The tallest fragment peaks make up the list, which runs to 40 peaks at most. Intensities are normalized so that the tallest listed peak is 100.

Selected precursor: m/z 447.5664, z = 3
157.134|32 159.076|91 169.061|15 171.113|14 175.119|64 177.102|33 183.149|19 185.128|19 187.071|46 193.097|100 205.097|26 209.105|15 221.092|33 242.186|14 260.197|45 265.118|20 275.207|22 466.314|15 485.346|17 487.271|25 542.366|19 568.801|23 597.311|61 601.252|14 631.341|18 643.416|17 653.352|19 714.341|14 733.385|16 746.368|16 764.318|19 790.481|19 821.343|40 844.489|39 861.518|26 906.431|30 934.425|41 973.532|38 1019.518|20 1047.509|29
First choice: FGYEADREILK
How sure: very high
Formula: C61H93N15O19
Matched intensity: 26%
Cleavages seen: 5 of 10
Source protein: ABC transporter, ATP-binding/permease protein (SPO2335, Q5LQZ7)
Location: 373-383
Protein's organism: Ruegeria pomeroyi
Identified fragments:
177.102 a2
205.097 b2
242.186 y2-H2O
260.197 y2
487.271 y8++
568.801 y9++
597.311 y10++
844.489 y7
973.532 y8
Another precursor seems to contribute: DALANGSYHAFTGPLKK/4 at m/z 448.24, with b2 187.071, y2 275.207, y4 485.346, y5 542.366, y6 643.416, y7 790.481, y8 861.518

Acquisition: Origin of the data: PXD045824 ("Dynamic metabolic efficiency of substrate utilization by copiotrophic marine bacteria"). The study covers Alteromonas macleodii and Ruegeria pomeroyi DSS-3. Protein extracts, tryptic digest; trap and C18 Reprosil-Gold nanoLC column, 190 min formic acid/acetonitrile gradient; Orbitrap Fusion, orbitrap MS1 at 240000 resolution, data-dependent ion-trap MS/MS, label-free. Sample details: strain: DSS-3; material: cells; medium: glucose + acetate. The digestion used trypsin. Tandem mass spectra were obtained on Orbitrap Fusion.